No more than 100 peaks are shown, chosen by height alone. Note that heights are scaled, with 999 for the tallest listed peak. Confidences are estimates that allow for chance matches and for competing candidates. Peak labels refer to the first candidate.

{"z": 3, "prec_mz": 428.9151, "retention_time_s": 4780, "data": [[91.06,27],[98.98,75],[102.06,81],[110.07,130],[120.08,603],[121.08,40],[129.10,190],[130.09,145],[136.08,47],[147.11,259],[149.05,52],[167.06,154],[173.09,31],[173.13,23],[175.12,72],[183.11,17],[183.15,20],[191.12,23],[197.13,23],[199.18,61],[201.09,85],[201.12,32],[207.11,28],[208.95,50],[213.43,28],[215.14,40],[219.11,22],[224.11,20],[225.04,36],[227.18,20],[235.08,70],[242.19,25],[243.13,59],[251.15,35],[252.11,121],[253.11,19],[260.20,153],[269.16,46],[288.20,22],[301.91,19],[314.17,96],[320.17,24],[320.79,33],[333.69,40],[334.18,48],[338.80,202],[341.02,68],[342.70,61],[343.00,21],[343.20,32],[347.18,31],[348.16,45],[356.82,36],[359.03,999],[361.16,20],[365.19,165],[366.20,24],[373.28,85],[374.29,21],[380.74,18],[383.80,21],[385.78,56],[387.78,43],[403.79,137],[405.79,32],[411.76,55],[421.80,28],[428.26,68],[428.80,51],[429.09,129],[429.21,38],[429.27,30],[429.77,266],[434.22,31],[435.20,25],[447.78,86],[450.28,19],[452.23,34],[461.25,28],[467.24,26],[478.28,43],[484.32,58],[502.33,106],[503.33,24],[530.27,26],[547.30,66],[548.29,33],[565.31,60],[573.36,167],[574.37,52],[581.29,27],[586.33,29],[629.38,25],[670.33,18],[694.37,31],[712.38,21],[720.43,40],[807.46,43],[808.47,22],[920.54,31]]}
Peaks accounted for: 147.11 -> y1, 260.20 -> y2, 373.28 -> y3, 502.33 -> y4, 573.36 -> y5, 720.43 -> y6, 807.46 -> y7, 586.33 -> y10(2+), 365.19 -> b3, 478.28 -> b4, 565.31 -> b5, 712.38 -> b6, 129.10 -> y1-H2O, 130.09 -> y1-NH3, 242.19 -> y2-H2O, 484.32 -> y4-H2O, 347.18 -> b3-H2O, 547.30 -> b5-H2O, 548.29 -> b5-NH3, 694.37 -> b6-H2O, 450.28 -> a4, 314.17 -> internal-AEL, 348.16 -> internal-FAE, 452.23 -> internal-NHLS, 102.06 -> imm. E, 110.07 -> imm. H, 120.08 -> imm. F, 121.08 -> imm. F isotope, 366.20 -> b3 isotope, 374.29 -> y3 isotope, 503.33 -> y4 isotope, 574.37 -> y5 isotope, 808.47 -> y7 isotope
Interpretation: LNHLSFAELLK 0.99
PTMs: none
Molecular formula: C60H97N15O16
Monoisotopic mass: 1283.7238 Da
Cleavages seen: 9 of 10
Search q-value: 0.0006
Measured neutral mass: 1283.723 Da

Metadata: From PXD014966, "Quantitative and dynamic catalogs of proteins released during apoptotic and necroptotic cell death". Sample from Homo sapiens. Experimental condition: time: 7 h; method: label-free. Digestion protease: trypsin. Acquired with HCD fragmentation.